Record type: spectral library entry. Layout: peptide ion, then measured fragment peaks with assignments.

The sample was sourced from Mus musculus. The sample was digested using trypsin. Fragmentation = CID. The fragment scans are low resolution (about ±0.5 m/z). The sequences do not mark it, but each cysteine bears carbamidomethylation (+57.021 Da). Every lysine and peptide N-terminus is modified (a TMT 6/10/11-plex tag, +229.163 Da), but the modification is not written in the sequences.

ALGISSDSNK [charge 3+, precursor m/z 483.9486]
203.19 1
280.67 2
289.25 6 y3^2+
290.13 6
313.21 1
336.32 4 b5^2+
337.74 1
346.69 2 y4^2+
370.78 6 b6-H2O^2+
376.29 15 y1
377.19 3 y1 13C
381.25 4
382.08 1
390.42 5
416.17 2
425.02 5
428.32 5 b7-H2O^2+
433.87 3 y6^2+
437.31 10 b7^2+
446.34 2
448.87 33
462.86 3
466.00 7
466.65 8
468.93 3
472.24 60 y2-H2O
474.86 3
478.03 100 precursor-H2O^3+
479.16 2
489.26 1
490.29 14 y2
491.23 3 y2 13C
506.28 2
520.08 2
528.79 5 b9-H2O^2+
529.99 1
537.82 3 b9^2+
546.76 1
560.22 2 y3-NH3
577.27 7 y3
578.22 2 y3 13C
584.32 17 b4
585.37 3 b4 13C
671.36 6 b5
672.28 2 b5 13C
758.37 4 b6
759.44 1 b6 13C
873.42 4 b7
874.36 1 b7 13C
Estimated confidence: firm, 99%